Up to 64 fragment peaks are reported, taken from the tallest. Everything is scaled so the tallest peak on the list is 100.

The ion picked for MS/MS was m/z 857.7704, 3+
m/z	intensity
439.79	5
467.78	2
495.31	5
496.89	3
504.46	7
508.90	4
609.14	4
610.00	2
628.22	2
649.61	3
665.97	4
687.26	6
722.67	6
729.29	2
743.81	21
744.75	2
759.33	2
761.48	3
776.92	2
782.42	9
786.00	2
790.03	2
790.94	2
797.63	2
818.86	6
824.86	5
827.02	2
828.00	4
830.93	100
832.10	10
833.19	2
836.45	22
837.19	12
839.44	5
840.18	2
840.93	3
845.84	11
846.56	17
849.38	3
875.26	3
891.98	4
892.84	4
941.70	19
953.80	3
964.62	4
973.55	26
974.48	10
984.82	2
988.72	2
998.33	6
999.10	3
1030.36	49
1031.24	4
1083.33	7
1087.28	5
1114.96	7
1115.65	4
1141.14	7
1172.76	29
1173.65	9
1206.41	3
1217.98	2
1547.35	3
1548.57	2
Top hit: QVDGIIYM[Oxidation]GNKITDELRAEFSR
Match confidence: high, 90%
Not ruled out: nothing close
Intensity explained: 24% | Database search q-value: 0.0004 | Protein match: Catabolite control protein A (C8U37_109115, A0A2T5IKK2) | Protein positions: 119-140 | Protein's organism: Trichococcus patagoniensis | Observed mass: 2570.289 Da | Residues whose order the peaks leave open: Q1-V2, G4-I5, I6-Y7, M8-G9, N10-D14, L16-R22
Peaks accounted for: y7 2+ 439.79, y8 2+ 504.46, y19 3+ 743.81, y20 3+ 782.42, y13 2+ 790.03, y15 2+ 891.98, y17 2+ 1030.36, y20 2+ 1172.76

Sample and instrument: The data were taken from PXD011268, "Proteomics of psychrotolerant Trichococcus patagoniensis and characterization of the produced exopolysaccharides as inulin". Material from Trichococcus patagoniensis was analysed. Sample details: strain: DSM 18806T; material: cells; treatment: growth at 30 °C; extract: French press lysate, in-gel tryptic digest; fraction: gel slice b. Proteolysis was carried out with trypsin. Fragment spectra were generated by CID and measured on LTQ Orbitrap. Fragment masses are of low resolution, good to about 0.5 m/z.